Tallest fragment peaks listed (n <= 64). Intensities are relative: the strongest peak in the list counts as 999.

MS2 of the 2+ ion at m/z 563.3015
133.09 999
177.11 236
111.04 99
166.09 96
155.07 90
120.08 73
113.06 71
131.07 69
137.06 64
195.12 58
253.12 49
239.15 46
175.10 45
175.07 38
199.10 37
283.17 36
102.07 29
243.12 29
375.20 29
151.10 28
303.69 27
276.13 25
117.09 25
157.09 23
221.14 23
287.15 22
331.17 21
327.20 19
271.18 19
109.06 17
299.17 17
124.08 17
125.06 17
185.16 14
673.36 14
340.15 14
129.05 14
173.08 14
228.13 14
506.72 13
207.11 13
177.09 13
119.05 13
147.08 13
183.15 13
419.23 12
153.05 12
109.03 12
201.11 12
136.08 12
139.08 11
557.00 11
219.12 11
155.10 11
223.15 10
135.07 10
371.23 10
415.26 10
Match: AGGLFQVISSF
Est. probability: 0.75
Interpreted peaks: 120.08 -> F immonium | 166.09 -> y_1 | 253.12 -> y_2 | 271.18 -> a_4 | 299.17 -> b_4 | 340.15 -> y_3 | 673.36 -> b_7

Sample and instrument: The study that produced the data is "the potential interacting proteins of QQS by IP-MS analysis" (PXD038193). The sample was taken from Arabidopsis thaliana. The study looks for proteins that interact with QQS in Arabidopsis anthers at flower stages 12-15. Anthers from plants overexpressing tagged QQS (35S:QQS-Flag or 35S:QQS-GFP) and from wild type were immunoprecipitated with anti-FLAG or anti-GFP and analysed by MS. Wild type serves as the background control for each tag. The peptides come from proteins digested with trypsin. The mass spectrometer used was LTQ, with HCD as the fragmentation method.